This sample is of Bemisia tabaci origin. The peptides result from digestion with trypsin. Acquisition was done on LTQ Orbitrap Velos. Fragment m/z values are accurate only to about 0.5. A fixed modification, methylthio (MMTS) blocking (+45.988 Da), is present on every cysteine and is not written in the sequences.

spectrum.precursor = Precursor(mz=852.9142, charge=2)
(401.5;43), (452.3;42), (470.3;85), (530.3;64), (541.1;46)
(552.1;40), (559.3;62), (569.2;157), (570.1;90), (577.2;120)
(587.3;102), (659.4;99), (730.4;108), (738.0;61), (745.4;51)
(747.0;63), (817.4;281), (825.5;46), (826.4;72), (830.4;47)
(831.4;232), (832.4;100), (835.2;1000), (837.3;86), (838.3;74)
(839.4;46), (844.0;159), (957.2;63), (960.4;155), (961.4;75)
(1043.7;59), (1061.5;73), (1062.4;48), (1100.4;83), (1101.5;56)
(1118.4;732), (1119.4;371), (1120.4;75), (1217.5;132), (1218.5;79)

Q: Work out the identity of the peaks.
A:
* 1118.4 = y10
* 1119.4 = y10 isotope
* 831.4 = y7
* 844.0 = precursor-H2O++
* 569.2 = b5-H2O
* 960.4 = y8
* 1217.5 = y11
* 730.4 = y6
* 587.3 = b5
* 832.4 = y7 isotope
* 659.4 = y5
* 470.3 = b4-H2O
* 1218.5 = y11 isotope
* 961.4 = y8 isotope
* 1061.5 = y9
* 530.3 = y4
* 559.3 = a5
* 738.0 = y13++
* 745.4 = b7
* 1062.4 = y9 isotope

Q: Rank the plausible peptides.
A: ETEQVGTETAEELLR
Reliability: 99%

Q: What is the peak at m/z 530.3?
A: m/z 530.3 is y4: the last 4 residues (ELLR), charge 1+.